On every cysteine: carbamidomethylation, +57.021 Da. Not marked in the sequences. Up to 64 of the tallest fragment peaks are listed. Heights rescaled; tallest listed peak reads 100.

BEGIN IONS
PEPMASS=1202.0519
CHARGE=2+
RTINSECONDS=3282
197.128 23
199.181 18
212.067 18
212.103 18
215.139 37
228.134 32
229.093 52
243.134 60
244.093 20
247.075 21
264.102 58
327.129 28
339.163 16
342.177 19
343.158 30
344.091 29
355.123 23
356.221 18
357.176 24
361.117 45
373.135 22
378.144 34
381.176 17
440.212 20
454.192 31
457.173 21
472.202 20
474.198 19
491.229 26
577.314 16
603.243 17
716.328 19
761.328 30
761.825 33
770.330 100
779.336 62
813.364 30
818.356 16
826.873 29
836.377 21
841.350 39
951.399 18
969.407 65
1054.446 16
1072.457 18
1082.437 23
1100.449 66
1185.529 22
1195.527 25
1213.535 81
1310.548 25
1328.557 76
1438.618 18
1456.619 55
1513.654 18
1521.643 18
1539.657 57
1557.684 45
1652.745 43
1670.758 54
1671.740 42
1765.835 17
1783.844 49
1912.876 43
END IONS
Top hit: EENLSMHQMLDQTLLELNNM 99%
Molecular formula: C99H163N27O36S3 | Theoretical neutral mass: 2402.0916 Da | Matched intensity: 74% | Cleavages seen: 13 of 19 | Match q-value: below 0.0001 | Order not fixed by the main ion series: E1-N3, L4-H7, N19-M20
What each peak is:
197.128 → internal-TL-H2O
215.139 → internal-TL
228.134 → internal-NL
229.093 → internal-NN
243.134 → internal-LE
244.093 → internal-EN
247.075 → y2-NH3
264.102 → y2
339.163 → internal-ENL-H2O
342.177 → internal-LNN
355.123 → b3-H2O
356.221 → internal-LLE
357.176 → internal-ENL
361.117 → y3-NH3
373.135 → b3
378.144 → y3
474.198 → y4-NH3
491.229 → y4
603.243 → y5-NH3
716.328 → y6-NH3
770.330 → b13-H2O 2+
779.336 → b13 2+
826.873 → b14-H2O 2+
841.350 → b7
951.399 → b8-H2O
969.407 → b8
1072.457 → a9
1082.437 → b9-H2O
1100.449 → b9
1195.527 → b10-H2O
1213.535 → b10
1310.548 → b11-H2O
1328.557 → b11
1438.618 → b12-H2O
1456.619 → b12
1539.657 → b13-H2O
1652.745 → b14-H2O
1670.758 → b14
1765.835 → b15-H2O
1783.844 → b15
1912.876 → b16

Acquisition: Source organism: Bos taurus. Sample conditions: strain: Holstein; material: rumen epithelium. Proteolysis was carried out with trypsin. Tandem mass spectra were obtained on Q Exactive HF by means of HCD fragmentation.